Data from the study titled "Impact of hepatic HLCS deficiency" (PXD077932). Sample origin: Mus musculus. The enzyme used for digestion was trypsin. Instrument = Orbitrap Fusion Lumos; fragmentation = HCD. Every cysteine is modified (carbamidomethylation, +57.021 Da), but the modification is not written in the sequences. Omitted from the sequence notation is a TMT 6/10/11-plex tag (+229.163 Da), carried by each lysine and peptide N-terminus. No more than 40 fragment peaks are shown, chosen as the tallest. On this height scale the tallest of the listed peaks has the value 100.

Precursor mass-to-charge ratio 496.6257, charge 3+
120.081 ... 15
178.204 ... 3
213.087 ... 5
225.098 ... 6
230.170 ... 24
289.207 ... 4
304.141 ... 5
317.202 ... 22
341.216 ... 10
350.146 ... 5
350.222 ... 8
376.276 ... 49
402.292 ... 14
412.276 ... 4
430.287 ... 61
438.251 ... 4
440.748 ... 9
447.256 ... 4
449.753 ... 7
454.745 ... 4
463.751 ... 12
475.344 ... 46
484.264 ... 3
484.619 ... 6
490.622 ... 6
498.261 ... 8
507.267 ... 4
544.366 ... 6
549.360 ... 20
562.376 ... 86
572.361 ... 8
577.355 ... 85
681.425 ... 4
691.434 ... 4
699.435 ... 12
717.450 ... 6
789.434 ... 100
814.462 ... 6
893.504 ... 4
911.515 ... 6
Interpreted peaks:
120.081 immonium F
213.087 int. PD
225.098 int. HS
230.170 whole tag
289.207 a1
317.202 b1
341.216 y4-18^2
350.146 int. PDH
350.222 y4^2
376.276 y1
402.292 a2
412.276 b2-18
430.287 b2
447.256 y6-18^2
454.745 b6-18^2
463.751 b6^2
475.344 y2
490.622 precursor-18^3
498.261 b7-18^2
507.267 b7^2
544.366 y3-18
549.360 a3
562.376 y3
577.355 b3
681.425 y4-18
699.435 y4
789.434 b5
814.462 y5
893.504 y6-18
911.515 y6
Proposed peptide: SLFPDHSVK
Estimated probability: 0.99
Chemical formula: C63[13C]8H112N14[15N]2O18
Theoretical neutral mass: 1486.8550 Da
Bond coverage: 8 of 8
Protein match: Regucalcin (Rgn, Q64374)
Location: 136-144
Taxon: Mus musculus
Termini: one end was not made by the enzyme